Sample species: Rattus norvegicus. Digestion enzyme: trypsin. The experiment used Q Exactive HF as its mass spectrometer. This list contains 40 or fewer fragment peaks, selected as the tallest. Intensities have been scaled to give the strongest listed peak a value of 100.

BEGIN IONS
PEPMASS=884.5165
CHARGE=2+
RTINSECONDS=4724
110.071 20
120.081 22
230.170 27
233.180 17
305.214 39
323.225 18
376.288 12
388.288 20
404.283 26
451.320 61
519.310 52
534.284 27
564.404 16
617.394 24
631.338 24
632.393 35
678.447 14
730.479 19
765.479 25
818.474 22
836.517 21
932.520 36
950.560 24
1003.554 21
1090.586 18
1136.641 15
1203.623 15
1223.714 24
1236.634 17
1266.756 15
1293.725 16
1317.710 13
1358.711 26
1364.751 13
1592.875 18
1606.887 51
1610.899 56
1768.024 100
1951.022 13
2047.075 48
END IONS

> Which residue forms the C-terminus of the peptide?
Lysine (K).

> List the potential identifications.
[+304.2071]-VDLWNASNLK[+304.2071], probability 99%

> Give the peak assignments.
* 305.214 = tag ion
* 376.288 = a1
* 404.283 = b1
* 451.320 = y1
* 519.310 = b2
* 564.404 = y2
* 632.393 = b3
* 678.447 = y3
* 765.479 = y4
* 818.474 = b4
* 836.517 = y5
* 932.520 = b5
* 950.560 = y6
* 1003.554 = b6
* 1090.586 = b7
* 1136.641 = y7
* 1317.710 = b9
* 1364.751 = y9
* 1768.024 = precursor

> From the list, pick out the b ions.
b1, b2, b3, b4, b5, b6, b7 and b9.

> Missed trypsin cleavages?
No missed sites.

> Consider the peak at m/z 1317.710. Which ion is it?
m/z 1317.710 is labelled b9, which refers to the first 9 residues (VDLWNASNL), charge 1+.

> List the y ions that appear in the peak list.
y1, y2, y3, y4, y5, y6, y7 and y9.